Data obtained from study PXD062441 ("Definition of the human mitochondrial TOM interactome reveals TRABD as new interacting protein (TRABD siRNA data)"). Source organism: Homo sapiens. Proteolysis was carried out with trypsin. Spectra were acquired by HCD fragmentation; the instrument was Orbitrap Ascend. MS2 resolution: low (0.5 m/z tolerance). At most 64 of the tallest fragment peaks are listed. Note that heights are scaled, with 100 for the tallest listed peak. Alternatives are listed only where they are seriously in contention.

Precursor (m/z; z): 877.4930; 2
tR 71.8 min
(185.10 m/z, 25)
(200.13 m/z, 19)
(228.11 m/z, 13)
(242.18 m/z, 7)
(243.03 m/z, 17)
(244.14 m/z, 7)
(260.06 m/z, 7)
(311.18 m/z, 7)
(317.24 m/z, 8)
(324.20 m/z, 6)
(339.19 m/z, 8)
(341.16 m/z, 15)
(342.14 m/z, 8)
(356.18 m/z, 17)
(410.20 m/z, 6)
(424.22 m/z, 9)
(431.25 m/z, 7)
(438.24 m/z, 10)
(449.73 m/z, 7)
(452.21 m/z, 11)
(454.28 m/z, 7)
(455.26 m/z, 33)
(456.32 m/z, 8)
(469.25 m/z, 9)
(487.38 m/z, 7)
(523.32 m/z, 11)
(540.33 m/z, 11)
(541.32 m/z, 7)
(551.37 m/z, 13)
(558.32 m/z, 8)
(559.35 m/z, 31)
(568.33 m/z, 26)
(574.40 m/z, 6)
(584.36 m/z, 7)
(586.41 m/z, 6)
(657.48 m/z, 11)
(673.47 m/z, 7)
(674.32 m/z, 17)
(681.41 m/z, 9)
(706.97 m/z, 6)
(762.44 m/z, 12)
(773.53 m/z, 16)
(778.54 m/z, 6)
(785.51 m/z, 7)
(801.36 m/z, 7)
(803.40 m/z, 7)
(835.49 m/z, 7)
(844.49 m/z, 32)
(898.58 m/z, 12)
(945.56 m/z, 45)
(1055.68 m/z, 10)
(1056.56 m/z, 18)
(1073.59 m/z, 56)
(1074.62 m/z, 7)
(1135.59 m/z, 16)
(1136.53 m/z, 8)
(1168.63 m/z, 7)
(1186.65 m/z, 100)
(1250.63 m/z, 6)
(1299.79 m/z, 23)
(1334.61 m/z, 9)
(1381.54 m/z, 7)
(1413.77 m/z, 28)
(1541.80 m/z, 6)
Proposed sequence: LVQNIIQTAVDQFVR(+10)
Estimated confidence: secure
Alternatives: nothing close
Calculated mass: 1752.9762 Da
Cleavages seen: 12 of 14
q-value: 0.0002
Stretches of unproven order: L1-V2, F13-V14
Fragment assignments:
y1 185.10
y3 431.25
y4 559.35
y5 674.32
y6 773.53
y7 844.49
y8 945.56
y9 1073.59
y10 1186.65
y11 1299.79
y12 1413.77
y13 1541.80
b3 341.16
b4 455.26
b5 568.33
b6 681.41
y9-17 1056.56
y10-18 1168.63
y13-18(2+) 762.44
b3-17 324.20
b4-17 438.24
b5-17 551.37
a5 540.33
b4 13C 456.32
y9 13C 1074.62